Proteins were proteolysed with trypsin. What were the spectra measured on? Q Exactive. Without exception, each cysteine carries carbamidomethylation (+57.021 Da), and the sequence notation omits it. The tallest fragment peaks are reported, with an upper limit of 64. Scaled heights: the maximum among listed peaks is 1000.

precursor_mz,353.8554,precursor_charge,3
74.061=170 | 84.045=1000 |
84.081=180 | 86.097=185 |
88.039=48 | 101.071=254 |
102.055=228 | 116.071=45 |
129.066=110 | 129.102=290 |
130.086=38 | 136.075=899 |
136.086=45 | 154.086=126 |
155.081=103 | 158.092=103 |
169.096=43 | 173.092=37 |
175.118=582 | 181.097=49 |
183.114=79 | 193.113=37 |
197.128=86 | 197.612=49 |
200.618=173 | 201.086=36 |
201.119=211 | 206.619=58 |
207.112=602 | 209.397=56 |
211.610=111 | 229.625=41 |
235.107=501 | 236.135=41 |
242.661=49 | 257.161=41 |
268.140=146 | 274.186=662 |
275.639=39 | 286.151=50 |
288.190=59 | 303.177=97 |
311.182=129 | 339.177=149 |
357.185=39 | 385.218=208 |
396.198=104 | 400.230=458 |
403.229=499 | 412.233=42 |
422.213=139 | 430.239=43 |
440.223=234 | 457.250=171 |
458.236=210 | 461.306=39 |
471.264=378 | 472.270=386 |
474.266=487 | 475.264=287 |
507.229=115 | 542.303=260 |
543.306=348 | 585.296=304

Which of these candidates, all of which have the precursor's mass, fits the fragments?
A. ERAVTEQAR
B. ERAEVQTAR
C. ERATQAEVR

(C)

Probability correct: 0.99
Identified fragments:
- 74.061: Imm-T
- 84.045: Imm-E-H2O
- 101.071: Imm-Q
- 102.055: a1
- 158.092: y1-NH3
- 175.118: y1
- 193.113: y3-H2O(2+)
- 229.625: b4(2+)
- 257.161: y2-NH3
- 268.140: b2-H2O
- 274.186: y2
- 286.151: b2
- 339.177: b3-H2O
- 357.185: b3
- 385.218: y3-H2O
- 403.229: y3
- 430.239: a4
- 440.223: b4-H2O
- 457.250: y8-NH3(2+)
- 458.236: b4
- 474.266: y4
- 585.296: y5-NH3